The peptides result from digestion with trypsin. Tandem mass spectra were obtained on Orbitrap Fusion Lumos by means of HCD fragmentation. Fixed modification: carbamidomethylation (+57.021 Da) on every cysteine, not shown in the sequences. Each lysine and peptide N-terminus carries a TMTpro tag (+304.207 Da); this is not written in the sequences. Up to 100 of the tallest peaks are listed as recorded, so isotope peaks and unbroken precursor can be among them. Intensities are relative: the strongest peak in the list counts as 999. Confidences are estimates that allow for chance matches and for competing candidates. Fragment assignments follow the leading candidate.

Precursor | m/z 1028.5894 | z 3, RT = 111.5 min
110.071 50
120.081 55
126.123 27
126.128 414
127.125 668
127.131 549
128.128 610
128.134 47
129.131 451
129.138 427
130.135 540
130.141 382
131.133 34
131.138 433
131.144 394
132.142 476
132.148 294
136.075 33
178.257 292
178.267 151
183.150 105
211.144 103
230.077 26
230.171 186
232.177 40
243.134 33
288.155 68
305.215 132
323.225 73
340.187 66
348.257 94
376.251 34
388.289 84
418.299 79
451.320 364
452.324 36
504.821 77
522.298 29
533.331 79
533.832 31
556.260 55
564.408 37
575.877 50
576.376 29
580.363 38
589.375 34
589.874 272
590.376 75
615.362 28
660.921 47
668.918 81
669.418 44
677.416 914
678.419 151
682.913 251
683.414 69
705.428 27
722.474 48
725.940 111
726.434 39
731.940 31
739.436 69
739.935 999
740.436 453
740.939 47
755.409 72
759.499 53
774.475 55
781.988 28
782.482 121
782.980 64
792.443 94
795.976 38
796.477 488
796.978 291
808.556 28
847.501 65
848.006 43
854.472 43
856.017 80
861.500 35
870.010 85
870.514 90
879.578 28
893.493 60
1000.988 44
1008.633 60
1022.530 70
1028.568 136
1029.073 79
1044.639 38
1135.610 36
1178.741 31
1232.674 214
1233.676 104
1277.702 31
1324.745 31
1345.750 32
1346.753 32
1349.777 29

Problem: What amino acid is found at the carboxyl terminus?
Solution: Lysine (K).

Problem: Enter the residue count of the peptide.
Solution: Its length is 19 residues.

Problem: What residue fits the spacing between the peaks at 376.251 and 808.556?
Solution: Gap 432.305: lysine (K) with a TMTpro tag, residue mass 432.302.

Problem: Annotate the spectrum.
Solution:
* 120.081 = F immonium
* 126.123 = tag reporter
* 126.128 = tag reporter
* 127.125 = tag reporter
* 127.131 = tag reporter
* 128.128 = tag reporter
* 128.134 = tag reporter
* 129.131 = tag reporter
* 129.138 = tag reporter
* 130.135 = tag reporter
* 130.141 = tag reporter
* 131.133 = tag reporter
* 131.138 = tag reporter
* 131.144 = tag reporter
* 132.142 = tag reporter
* 132.148 = tag reporter
* 183.150 = internal LP-CO
* 211.144 = internal LP
* 243.134 = internal LE
* 305.215 = intact tag
* 340.187 = internal PLE
* 348.257 = a1
* 376.251 = b1
* 451.320 = y1
* 452.324 = y1 iso1
* 504.821 = b4²⁺
* 533.331 = b5²⁺
* 533.832 = b5²⁺ iso1
* 556.260 = internal PLETD
* 580.363 = y2
* 589.874 = b6²⁺
* 590.376 = b6²⁺ iso1
* 677.416 = y3
* 678.419 = y3 iso1
* 682.913 = b7²⁺
* 683.414 = b7²⁺ iso1
* 739.935 = b8²⁺
* 740.436 = b8²⁺ iso1
* 740.939 = b8²⁺ iso2
* 792.443 = y4
* 796.477 = b9²⁺
* 796.978 = b9²⁺ iso1
* 808.556 = b2
* 861.500 = b10-NH3²⁺
* 870.010 = b10²⁺
* 870.514 = b10²⁺ iso1
* 893.493 = y5
* 1008.633 = b4
* 1022.530 = y6
* 1135.610 = y7
* 1178.741 = b6
* 1232.674 = y8
* 1233.676 = y8 iso1
* 1345.750 = y9
* 1346.753 = y9 iso1

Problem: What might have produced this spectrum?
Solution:
  AKAEGLWNLFLPLETDPEK, near certain

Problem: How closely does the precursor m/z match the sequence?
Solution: The error is -2.0 ppm, given a calculated m/z of 1028.5914.